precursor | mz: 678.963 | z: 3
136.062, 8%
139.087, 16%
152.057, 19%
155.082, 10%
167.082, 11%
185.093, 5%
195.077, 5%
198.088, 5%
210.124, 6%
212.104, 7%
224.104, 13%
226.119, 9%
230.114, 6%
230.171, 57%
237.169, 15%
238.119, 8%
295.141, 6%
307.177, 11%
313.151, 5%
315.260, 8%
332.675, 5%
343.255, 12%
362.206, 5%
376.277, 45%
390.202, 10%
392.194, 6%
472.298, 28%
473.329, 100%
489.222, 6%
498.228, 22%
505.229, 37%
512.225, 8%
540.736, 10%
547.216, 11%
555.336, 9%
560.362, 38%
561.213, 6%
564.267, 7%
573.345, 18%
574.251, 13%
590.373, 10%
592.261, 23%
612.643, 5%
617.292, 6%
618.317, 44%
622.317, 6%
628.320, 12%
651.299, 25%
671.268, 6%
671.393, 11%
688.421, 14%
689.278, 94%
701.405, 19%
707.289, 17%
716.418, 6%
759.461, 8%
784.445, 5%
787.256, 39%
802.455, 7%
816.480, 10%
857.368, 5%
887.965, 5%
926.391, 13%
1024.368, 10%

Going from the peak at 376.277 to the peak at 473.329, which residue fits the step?
Here the gap is 97.052, a match for proline (P) with its residue mass of 97.053.

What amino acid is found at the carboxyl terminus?
Lysine [K].

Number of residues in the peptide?
The peptide has 14 residues.

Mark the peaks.
376.277 is y1 +K[TMT6plex]; 473.329 is y2 +P; 237.169 is y2++; 560.362 is y3 +S; 688.421 is y4 +Q; 759.461 is y5 +A; 816.480 is y6 +G; 390.202 is b1 +[TMT6plex]-C[Carbamidomethyl]; 505.229 is b2 +D; 787.256 is b4 +S[Phospho]D; 671.393 is y4-NH3; 574.251 is b3-H3PO4; 689.278 is b4-H3PO4; 857.368 is b6-H3PO4; 1024.368 is b7-H3PO4; 362.206 is a1; 155.082 is int(PG); 167.082 is int(SP-H2O); 185.093 is int(SP); 226.119 is int(PGA); 295.141 is int(QSP-H2O); 313.151 is int(QSP); 561.213 is int(PAS[Phospho]PGA); 230.171 is whole tag

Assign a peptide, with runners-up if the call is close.
1. [TMT6plex]-C[Carbamidomethyl]DS[Phospho]DPAS[Phospho]PGAQSPK[TMT6plex] - 0.99

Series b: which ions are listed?
b1, b2 and b4.

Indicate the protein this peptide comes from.
PHD finger protein 10 (Phf10, Q9D8M7), residues 15 to 28.

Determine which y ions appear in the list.
y1, y2, y3, y4, y5 and y6.